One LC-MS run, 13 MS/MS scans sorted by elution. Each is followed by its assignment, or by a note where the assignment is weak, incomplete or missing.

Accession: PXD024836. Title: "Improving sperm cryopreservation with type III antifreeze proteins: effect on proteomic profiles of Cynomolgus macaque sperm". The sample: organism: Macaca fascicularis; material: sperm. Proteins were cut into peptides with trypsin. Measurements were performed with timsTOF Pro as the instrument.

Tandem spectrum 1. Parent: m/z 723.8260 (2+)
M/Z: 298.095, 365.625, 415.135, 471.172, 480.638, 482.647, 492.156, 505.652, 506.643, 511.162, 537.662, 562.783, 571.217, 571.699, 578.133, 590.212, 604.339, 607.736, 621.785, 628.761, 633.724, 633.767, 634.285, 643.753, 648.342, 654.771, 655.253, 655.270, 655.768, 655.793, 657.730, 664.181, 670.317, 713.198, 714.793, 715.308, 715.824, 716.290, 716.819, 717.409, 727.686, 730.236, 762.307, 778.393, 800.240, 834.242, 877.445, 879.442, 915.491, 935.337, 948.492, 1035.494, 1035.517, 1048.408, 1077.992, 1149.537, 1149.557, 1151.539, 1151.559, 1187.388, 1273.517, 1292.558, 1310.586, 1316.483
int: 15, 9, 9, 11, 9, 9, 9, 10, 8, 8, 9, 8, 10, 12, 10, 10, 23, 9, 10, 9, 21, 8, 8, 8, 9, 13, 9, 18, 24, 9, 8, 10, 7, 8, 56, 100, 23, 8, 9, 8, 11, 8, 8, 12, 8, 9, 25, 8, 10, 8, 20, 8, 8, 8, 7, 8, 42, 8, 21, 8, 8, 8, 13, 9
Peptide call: HC[Carbamidomethyl]NSAC[Carbamidomethyl]LTNTIR [99%]
Modifications: carbamidomethylation on C2 and carbamidomethylation on C6; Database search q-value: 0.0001; Order not shown by the fragments: H1-C2, T8-R12
Fragment matches:
- 604.34: y(5)
- 717.41: y(6) +L
- 877.45: y(7) +C[Carbamidomethyl]
- 948.49: y(8) +A
- 1035.52: y(9) +S
- 1149.56: y(10) +N
- 298.10: b(2) +HC[Carbamidomethyl]
- 730.24: b(6)
- 365.63: b(6)²⁺
- 1292.56: y(11)-NH3
- 713.20: b(6)-NH3
- 571.22: b(10)-H2O²⁺
- 715.31: p-NH3²⁺

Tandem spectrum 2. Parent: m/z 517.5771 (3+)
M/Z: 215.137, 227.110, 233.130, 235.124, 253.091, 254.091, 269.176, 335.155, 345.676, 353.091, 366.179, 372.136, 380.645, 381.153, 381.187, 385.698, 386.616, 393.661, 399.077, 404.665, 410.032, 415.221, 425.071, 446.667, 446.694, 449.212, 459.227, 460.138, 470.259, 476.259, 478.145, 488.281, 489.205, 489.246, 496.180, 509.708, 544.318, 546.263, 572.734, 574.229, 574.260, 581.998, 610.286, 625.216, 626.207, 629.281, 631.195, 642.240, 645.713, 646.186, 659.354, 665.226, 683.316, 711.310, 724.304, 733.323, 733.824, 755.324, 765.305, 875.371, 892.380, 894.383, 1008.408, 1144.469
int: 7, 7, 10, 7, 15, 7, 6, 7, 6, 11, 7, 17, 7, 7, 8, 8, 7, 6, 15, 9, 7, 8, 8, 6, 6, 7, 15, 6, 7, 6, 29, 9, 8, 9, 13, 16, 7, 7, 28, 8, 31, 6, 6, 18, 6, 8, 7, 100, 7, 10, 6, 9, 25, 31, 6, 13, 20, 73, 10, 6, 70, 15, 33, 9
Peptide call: LT[Dehydrated]PIHDHIFC[Carbamidomethyl]C[Carbamidomethyl]R [75%]
Fragment matches:
- 642.24: y(4)
- 755.32: y(5) +I
- 892.38: y(6) +H
- 446.69: y(6)²⁺
- 1144.47: y(8) +HD
- 572.73: y(8)²⁺
- 629.28: y(9)²⁺ +I
- 544.32: b(5)
- 659.35: b(6) +D
- 478.15: y(3)-NH3
- 625.22: y(4)-NH3
- 875.37: y(6)-NH3
- 253.09: internal HD

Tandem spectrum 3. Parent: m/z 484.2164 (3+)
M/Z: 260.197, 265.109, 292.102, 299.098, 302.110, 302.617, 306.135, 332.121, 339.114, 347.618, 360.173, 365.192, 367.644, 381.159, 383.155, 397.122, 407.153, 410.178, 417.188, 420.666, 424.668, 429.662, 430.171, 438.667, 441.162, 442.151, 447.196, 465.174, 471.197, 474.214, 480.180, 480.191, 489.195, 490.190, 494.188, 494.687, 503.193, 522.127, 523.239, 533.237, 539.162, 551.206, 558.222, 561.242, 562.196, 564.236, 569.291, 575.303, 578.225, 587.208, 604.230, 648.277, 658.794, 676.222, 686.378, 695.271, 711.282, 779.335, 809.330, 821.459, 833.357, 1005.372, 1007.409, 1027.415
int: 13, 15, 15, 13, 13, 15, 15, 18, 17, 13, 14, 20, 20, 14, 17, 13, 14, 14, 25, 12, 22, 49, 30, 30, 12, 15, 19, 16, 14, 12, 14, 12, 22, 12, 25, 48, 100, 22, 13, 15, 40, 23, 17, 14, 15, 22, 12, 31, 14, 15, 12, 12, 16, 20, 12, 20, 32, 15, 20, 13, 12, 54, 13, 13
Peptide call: unknown

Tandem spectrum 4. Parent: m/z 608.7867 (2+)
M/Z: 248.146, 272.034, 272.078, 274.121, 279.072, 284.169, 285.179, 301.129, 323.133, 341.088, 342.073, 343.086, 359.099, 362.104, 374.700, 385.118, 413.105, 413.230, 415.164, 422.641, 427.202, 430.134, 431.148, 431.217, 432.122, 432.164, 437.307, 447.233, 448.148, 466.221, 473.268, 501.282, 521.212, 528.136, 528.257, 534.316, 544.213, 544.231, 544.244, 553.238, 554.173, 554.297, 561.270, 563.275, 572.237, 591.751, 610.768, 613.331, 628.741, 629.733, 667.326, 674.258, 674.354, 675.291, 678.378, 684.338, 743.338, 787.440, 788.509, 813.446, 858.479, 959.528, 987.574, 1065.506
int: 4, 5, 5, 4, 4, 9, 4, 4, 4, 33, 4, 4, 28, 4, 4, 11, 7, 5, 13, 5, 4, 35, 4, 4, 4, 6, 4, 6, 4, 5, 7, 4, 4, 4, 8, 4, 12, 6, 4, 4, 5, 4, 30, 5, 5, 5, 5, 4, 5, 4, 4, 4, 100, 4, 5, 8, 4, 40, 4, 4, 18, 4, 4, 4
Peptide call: C[Carbamidomethyl]SQ[Ammonia-loss]AIINYHK [75%]
Fragment matches:
- 284.17: y(2) +HK
- 447.23: y(3) +Y
- 561.27: y(4) +N
- 674.35: y(5) +I
- 787.44: y(6) +I
- 858.48: y(7) +A
- 359.10: b(3) +C[Carbamidomethyl]SQ[Ammonia-loss]
- 430.13: b(4) +A
- 544.24: y(4)-NH3
- 341.09: b(3)-H2O
- 342.07: b(3)-NH3
- 413.11: b(4)-NH3
- 301.13: internal YH

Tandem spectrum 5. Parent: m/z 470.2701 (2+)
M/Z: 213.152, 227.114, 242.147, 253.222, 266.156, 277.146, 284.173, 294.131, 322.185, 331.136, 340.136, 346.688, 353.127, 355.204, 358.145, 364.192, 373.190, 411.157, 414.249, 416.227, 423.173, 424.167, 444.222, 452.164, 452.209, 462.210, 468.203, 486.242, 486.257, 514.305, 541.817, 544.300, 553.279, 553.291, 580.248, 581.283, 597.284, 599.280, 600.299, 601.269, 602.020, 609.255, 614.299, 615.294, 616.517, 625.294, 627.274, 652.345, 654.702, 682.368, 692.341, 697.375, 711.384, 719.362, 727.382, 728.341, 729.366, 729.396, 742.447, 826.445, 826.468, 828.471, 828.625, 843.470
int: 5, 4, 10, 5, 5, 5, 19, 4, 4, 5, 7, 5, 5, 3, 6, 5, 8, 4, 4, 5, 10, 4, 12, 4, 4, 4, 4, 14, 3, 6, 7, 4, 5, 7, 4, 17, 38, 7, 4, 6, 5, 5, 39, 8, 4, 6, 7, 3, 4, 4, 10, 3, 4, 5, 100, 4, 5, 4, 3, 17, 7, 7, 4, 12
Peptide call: LVIQMAHK [99%]
Modifications: none; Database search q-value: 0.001; Order not shown by the fragments: A6-K8
Fragment matches:
- 355.20: y(3) +AHK
- 486.24: y(4) +M
- 614.30: y(5) +Q
- 727.38: y(6) +I
- 364.19: y(6)²⁺
- 826.45: y(7) +V
- 266.16: y(2)-H2O
- 242.15: internal IQ
- 331.14: internal QMA
- 444.22: internal IQMA

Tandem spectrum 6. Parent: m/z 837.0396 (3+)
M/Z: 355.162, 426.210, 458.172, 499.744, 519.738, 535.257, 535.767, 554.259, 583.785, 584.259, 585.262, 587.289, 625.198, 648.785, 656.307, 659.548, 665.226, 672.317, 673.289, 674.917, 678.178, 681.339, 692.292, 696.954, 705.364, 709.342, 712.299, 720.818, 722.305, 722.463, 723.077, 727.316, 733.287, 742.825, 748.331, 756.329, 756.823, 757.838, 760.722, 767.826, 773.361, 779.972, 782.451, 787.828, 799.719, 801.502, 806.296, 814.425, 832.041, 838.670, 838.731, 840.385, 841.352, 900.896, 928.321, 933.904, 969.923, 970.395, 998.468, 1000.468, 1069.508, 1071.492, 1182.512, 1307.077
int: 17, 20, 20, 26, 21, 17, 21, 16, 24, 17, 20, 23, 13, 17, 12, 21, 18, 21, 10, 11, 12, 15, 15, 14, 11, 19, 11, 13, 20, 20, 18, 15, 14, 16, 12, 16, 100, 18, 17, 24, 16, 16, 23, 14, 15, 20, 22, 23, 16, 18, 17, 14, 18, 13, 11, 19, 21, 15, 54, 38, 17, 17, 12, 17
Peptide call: VSHTFHMPTEESGAPQEGDDLPK [90%]
Modifications: none; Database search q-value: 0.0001; Order not shown by the fragments: V1-H6, P8-T9, P15-Q16, E17-G18, D19-K23
Fragment matches:
- 587.29: y(5)
- 773.36: y(7) +EG
- 998.47: y(9) +PQ
- 499.74: y(9)²⁺
- 1069.51: y(10) +A
- 535.26: y(10)²⁺
- 900.90: y(17)²⁺
- 709.34: b(6)
- 840.39: b(7) +M
- 519.74: b(9)²⁺ +PT
- 584.26: b(10)²⁺ +E
- 648.79: b(11)²⁺ +E
- 692.29: b(12)²⁺ +S
- 720.82: b(13)²⁺ +G
- 756.33: b(14)²⁺ +A
- 727.32: y(14)-H2O²⁺
- 554.26: b(5)-H2O
- 681.34: a(6)

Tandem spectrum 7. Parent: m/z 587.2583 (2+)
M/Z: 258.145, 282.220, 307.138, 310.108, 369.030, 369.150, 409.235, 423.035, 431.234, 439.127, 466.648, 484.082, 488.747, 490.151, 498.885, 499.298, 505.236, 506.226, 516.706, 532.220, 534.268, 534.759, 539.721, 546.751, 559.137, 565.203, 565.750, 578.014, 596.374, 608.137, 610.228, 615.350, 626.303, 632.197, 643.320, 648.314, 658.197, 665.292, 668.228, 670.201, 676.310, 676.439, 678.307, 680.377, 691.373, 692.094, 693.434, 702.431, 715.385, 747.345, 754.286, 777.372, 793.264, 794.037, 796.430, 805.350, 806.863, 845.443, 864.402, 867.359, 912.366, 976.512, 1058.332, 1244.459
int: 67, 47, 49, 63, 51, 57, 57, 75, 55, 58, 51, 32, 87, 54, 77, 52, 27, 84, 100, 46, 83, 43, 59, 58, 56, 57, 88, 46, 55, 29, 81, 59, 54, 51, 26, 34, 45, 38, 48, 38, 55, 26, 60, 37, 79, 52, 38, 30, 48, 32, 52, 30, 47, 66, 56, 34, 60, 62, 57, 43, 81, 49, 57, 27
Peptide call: DGHSVEELC[Carbamidomethyl]K [80%]
Fragment matches:
- 307.14: y(2) +C[Carbamidomethyl]K
- 678.31: y(5) +EEL
- 777.37: y(6) +V
- 864.40: y(7) +S
- 310.11: b(3) +DGH
- 754.29: b(7)
- 867.36: b(8) +L

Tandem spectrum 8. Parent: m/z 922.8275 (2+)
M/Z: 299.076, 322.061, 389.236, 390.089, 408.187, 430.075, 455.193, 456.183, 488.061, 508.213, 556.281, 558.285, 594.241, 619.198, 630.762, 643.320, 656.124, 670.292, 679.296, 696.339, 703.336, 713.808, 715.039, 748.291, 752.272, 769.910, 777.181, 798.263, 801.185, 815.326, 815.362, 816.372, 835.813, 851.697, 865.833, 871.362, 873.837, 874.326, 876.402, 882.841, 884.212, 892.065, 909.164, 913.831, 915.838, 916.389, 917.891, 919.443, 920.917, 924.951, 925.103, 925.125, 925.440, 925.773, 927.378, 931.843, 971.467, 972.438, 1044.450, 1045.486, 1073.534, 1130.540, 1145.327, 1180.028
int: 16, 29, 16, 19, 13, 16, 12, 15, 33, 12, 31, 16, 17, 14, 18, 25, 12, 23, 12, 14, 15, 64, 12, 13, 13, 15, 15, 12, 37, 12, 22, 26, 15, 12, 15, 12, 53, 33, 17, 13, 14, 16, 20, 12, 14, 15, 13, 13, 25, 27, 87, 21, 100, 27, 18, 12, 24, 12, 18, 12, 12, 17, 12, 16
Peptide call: C[Carbamidomethyl]C[Carbamidomethyl]S[Phospho]PSETQDGSFSFR [95%]
Modifications: carbamidomethylation on C1, carbamidomethylation on C2 and phosphorylation on S3; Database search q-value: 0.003; Order not shown by the fragments: C1-S3, S5-E6, T7-Q8, F12-R15
Fragment matches:
- 556.28: y(4)
- 643.32: y(5) +S
- 815.36: y(7) +DG
- 408.19: y(7)²⁺
- 1044.45: y(9) +TQ
- 630.76: y(11)²⁺ +SE
- 679.30: y(12)²⁺ +P
- 488.06: b(3) +C[Carbamidomethyl]C[Carbamidomethyl]S[Phospho]
- 801.19: b(6) +PSE
- 1145.33: b(9) +TQD
- 670.29: y(12)-H2O²⁺
- 713.81: y(13)-H3PO4²⁺
- 390.09: b(3)-H3PO4
- 884.21: b(7)-H2O
- 873.84: p-H3PO4²⁺
- 913.83: p-H2O²⁺

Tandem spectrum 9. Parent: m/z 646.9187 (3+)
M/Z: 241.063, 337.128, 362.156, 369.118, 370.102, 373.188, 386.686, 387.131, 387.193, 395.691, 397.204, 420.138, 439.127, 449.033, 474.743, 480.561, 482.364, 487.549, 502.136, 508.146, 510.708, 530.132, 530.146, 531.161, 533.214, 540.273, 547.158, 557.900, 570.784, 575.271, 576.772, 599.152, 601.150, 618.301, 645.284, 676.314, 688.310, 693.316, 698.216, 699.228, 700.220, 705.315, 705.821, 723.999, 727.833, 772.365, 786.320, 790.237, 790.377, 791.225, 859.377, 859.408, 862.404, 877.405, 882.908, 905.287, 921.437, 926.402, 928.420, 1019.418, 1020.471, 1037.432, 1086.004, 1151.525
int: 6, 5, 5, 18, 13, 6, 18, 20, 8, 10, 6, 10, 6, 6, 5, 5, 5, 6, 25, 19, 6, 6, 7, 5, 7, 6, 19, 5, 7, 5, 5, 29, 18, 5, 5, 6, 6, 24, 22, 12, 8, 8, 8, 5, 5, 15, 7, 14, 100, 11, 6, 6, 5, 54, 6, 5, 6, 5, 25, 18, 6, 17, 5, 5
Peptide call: C[Pyro-carbamidomethyl]PEC[Carbamidomethyl]C[Carbamidomethyl]VIC[Carbamidomethyl]SPGSYNPR [40%]
Fragment matches:
- 693.32: y(6)
- 790.38: y(7) +P
- 395.69: y(7)²⁺
- 877.41: y(8) +S
- 1037.43: y(9) +C[Carbamidomethyl]
- 705.32: y(12)²⁺ +C[Carbamidomethyl]VI
- 241.06: b(2) +C[Pyro-carbamidomethyl]P
- 370.10: b(3) +E
- 530.13: b(4) +C[Carbamidomethyl]
- 772.37: y(7)-H2O
- 386.69: y(7)-H2O²⁺
- 1019.42: y(9)-H2O
- 510.71: y(9)-NH3²⁺
- 502.14: a(4)
- 369.12: internal PEC[Carbamidomethyl]-H2O
- 373.19: internal C[Carbamidomethyl]VI
- 387.13: internal PEC[Carbamidomethyl]
- 533.21: internal C[Carbamidomethyl]C[Carbamidomethyl]VI
- 547.16: internal PEC[Carbamidomethyl]C[Carbamidomethyl]
- 705.82: y(12)²⁺ 13C

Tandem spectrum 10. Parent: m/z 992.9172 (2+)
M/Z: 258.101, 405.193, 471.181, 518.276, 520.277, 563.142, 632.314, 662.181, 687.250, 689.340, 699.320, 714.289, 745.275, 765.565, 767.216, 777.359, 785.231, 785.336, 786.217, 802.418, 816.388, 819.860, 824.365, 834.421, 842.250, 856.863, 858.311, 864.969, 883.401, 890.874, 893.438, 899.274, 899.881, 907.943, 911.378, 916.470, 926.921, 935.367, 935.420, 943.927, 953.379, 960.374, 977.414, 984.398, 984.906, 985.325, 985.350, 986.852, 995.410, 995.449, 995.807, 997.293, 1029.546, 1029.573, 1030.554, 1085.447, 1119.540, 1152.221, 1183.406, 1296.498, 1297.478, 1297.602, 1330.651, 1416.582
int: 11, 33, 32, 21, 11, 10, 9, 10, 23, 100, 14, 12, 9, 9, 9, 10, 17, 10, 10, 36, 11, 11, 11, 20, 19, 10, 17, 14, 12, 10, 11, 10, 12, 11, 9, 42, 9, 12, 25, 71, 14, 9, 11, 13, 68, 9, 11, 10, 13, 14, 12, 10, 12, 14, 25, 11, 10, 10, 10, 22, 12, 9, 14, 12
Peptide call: DAAGS[Phospho]SSEGNLNLGNLEEK [45%]; DAAGSS[Phospho]SEGNLNLGNLEEK [30%]; DAAGSSS[Phospho]EGNLNLGNLEEK [20%]
Fragment matches for the leading candidate:
- 405.19: y(3) +EEK
- 518.28: y(4) +L
- 632.31: y(5) +N
- 689.34: y(6) +G
- 802.42: y(7) +L
- 916.47: y(8) +N
- 1029.55: y(9) +L
- 899.88: y(17)²⁺
- 935.42: y(18)²⁺ +A
- 258.10: b(3) +DAA
- 785.23: b(8)
- 842.25: b(9) +G
- 1183.41: b(12) +NLN
- 1296.50: b(13) +L
- 890.87: y(17)-H2O²⁺
- 471.18: b(6)-H3PO4
- 687.25: b(8)-H3PO4
- 767.22: b(8)-H2O
- 858.31: b(10)-H3PO4
- 1085.45: b(12)-H3PO4
- 943.93: p-H3PO4²⁺
- 984.40: p-NH3²⁺

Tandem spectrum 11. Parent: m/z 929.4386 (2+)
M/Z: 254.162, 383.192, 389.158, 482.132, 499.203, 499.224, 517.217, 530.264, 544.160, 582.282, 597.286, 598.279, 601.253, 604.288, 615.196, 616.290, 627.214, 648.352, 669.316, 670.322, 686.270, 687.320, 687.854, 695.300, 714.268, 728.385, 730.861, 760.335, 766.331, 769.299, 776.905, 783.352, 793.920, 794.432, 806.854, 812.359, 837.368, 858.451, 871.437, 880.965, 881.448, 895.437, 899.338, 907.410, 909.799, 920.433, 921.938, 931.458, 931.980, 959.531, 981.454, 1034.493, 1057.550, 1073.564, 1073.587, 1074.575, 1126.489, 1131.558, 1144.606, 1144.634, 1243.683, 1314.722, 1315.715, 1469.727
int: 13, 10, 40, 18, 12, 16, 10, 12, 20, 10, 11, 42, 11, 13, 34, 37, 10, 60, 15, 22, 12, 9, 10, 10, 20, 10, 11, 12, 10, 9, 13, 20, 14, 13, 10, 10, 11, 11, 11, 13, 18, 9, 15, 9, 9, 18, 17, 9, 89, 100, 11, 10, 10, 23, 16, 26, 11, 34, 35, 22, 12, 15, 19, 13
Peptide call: S[Phospho]SSTTAVANPTLSSLDVK [50%]; SSS[Phospho]TTAVANPTLSSLDVK [15%]; SS[Phospho]STTAVANPTLSSLDVK [10%]; SSST[Phospho]TAVANPTLSSLDVK [5%]
Fragment matches for the leading candidate:
- 648.35: y(6)
- 959.53: y(9) +PTL
- 1073.59: y(10) +N
- 1144.63: y(11) +A
- 1243.68: y(12) +V
- 1314.72: y(13) +A
- 544.16: b(5)
- 615.20: b(6) +A
- 714.27: b(7) +V
- 899.34: b(9) +AN
- 793.92: y(16)-NH3²⁺
- 517.22: b(6)-H3PO4
- 616.29: b(7)-H3PO4
- 687.32: b(8)-H3PO4
- 686.27: a(7)
- 920.43: p-H2O²⁺
- 1315.72: y(13) 13C

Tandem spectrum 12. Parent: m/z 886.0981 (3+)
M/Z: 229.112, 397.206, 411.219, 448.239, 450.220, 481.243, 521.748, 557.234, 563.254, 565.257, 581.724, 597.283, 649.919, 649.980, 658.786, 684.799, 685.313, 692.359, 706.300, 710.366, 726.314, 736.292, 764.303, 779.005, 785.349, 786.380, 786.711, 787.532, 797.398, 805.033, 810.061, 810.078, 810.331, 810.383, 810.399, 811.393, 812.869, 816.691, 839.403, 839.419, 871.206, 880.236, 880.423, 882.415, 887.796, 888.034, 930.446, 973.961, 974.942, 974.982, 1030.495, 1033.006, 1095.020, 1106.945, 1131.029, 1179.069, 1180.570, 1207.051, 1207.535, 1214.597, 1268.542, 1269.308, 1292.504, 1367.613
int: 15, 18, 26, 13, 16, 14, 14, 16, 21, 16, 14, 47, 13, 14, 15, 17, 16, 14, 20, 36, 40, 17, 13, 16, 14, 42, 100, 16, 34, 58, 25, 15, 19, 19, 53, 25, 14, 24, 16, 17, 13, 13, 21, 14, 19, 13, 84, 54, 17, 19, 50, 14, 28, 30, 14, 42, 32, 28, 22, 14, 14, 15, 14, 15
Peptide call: IDAPAELSPTTMTSPISPHFTGTER [85%]
Modifications: none; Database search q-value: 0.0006; Order not shown by the fragments: I1-D2, P9-H19, F20-R25
Fragment matches:
- 930.45: y(17)²⁺
- 1030.50: y(19)²⁺ +LS
- 1095.02: y(20)²⁺ +E
- 1179.07: y(22)²⁺ +PA
- 786.38: y(22)³⁺
- 1214.60: y(23)²⁺ +A
- 810.06: y(23)³⁺
- 397.21: b(4)
- 597.28: b(6) +AE
- 710.37: b(7) +L
- 797.40: b(8) +S
- 973.96: b(19)²⁺
- 692.36: b(7)-H2O
- 880.42: p-NH3³⁺
- 411.22: internal PAEL
- 786.71: y(22)³⁺ 13C

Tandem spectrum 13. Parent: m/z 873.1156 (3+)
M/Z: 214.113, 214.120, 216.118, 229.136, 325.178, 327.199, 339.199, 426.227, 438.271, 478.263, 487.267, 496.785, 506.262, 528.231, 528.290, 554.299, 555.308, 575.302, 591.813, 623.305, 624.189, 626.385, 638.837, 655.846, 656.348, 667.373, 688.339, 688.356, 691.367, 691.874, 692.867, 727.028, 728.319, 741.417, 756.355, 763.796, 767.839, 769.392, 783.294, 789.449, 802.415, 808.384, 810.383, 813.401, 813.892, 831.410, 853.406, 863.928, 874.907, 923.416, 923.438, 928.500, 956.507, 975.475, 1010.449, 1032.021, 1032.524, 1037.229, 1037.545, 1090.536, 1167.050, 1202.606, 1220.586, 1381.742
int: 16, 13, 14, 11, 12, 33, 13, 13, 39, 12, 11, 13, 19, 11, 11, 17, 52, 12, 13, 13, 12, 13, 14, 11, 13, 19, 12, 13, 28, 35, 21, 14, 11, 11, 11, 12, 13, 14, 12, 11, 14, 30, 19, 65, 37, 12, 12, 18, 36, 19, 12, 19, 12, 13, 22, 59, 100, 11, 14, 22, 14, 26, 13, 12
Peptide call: K[Carbamyl]ILDINSQVQQALLSDTSNPAYR [40%]
Fragment matches:
- 506.26: y(4)
- 808.38: y(7) +TSN
- 923.42: y(8) +D
- 1010.45: y(9) +S
- 626.39: b(5)
- 478.26: b(8)²⁺ +NSQ
- 591.81: b(10)²⁺ +VQ
- 655.85: b(11)²⁺ +Q
- 1381.74: b(12) +A
- 691.37: b(12)²⁺
- 1037.55: b(9)-NH3
- 656.35: b(11)²⁺ 13C
- 691.87: b(12)²⁺ 13C